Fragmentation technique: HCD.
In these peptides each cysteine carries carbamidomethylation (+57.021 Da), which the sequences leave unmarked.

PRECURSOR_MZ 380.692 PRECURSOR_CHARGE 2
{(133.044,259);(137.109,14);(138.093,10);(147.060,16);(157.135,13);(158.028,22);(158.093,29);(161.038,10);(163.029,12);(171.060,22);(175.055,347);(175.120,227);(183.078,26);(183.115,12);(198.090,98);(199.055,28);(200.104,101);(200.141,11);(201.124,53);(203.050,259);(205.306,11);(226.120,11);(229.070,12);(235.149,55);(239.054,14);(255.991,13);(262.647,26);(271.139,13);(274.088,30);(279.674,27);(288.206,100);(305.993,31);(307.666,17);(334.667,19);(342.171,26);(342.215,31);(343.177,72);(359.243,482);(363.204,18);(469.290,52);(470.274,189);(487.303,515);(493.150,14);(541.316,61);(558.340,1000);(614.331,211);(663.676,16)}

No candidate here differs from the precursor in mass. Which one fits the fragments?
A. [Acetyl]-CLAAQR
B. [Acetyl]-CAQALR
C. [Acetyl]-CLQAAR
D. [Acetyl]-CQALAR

It is B, [Acetyl]-CAQALR. b and y ions with a match: 4 for A, 8 for B, 4 for C and 5 for D.

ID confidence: very high
Peak assignments: 133.044 is imm C(cam) | 158.093 is y1-NH3 | 175.055 is a1 | 175.120 is y1 | 200.104 is internal AQ | 203.050 is b1 | 274.088 is b2 | 279.674 is y5++ | 288.206 is y2 | 342.215 is y3-NH3 | 359.243 is y3 | 469.290 is y4-H2O | 470.274 is y4-NH3 | 487.303 is y4 | 541.316 is y5-NH3 | 558.340 is y5